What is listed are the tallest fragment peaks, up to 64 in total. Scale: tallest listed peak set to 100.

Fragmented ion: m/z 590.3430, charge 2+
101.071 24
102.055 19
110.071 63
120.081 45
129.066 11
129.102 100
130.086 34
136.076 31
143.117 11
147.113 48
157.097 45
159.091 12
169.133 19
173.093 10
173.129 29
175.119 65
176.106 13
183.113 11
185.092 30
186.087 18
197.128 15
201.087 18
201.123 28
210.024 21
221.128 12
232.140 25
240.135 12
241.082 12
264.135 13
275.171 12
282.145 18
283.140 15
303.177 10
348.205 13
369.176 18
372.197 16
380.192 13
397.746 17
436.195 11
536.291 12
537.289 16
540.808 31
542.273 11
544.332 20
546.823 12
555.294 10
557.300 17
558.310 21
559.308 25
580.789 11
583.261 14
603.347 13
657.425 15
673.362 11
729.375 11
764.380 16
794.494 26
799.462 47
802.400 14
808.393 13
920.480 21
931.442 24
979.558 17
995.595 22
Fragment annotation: y1+ (147.113), y5+ (544.332), y6+ (657.425), y7+ (794.494), y7++ (397.746), y9+ (979.558), y10++ (540.808), b2+ (201.123), b9+ (920.480), y1-H2O+ (129.102), y1-NH3+ (130.086), b2-H2O+ (183.113), b3-H2O+ (240.135), b4-NH3+ (369.176), a2+ (173.129), imm Q (101.071), imm H (110.071)
Top candidate: VTGQHLLNGLK
Confidence: 99%
PTMs: none; Precursor mass error: -4.8 ppm; Intensity explained: 37%; Bond coverage: 7 of 10; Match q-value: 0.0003; Observed mass: 1178.671 Da; Order not fixed by the main ion series: G3-Q4, L7-G9

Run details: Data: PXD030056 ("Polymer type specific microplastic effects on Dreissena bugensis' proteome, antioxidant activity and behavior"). Sample source (organism): Dreissena rostriformis bugensis. The digesting enzyme was trypsin. Instrument used: Q Exactive HF-X.